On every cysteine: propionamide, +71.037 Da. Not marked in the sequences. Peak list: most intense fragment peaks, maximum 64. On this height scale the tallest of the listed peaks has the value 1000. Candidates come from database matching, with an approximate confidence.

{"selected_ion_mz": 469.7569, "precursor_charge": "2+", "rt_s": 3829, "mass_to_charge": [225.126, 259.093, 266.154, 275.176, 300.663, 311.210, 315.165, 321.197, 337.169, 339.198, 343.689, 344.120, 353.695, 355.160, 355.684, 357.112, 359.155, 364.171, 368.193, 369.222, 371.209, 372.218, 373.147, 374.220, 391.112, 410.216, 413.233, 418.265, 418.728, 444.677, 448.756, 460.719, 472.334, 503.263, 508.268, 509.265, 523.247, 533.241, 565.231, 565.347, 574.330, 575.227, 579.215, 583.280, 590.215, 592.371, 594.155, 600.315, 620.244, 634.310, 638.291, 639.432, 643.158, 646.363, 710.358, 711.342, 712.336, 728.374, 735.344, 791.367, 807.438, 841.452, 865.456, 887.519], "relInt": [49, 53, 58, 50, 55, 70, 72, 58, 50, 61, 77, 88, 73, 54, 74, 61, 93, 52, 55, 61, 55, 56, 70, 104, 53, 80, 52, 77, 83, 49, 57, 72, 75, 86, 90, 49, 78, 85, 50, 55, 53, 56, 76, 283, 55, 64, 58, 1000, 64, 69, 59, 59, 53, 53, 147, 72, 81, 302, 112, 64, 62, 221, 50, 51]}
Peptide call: PLQPEAQR, secure
PTMs: none
Formula: C40H67N13O13
Theoretical neutral mass: 937.4981 Da
Precursor error: +1.2 ppm
Backbone bonds with an ion: 5 of 7
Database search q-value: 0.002
From protein: Twinfilin-2 (TWF2, Q6IBS0)
Location: 181-188
Organism: Homo sapiens
Measured neutral mass: 937.499 Da
Specificity: one end was not made by the enzyme
Explained peaks: 300.663: y5++; 311.210: a3; 321.197: b3-H2O; 339.198: b3; 355.684: y6-H2O++; 374.220: y3; 503.263: y4; 583.280: y5-NH3; 600.315: y5; 710.358: y6-H2O; 711.342: y6-NH3; 728.374: y6; 841.452: y7

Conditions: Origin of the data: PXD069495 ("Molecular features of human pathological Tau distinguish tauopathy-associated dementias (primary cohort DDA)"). Species of origin: Homo sapiens. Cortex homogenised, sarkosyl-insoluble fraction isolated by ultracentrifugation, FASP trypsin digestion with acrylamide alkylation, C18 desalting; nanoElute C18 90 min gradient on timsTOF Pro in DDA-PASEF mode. Conditions of this sample: material: cerebral cortex; clinical group: chronic traumatic encephalopathy; extract: sarkosyl-insoluble fraction. Enzymatic digestion was performed using trypsin. Recorded on timsTOF Pro.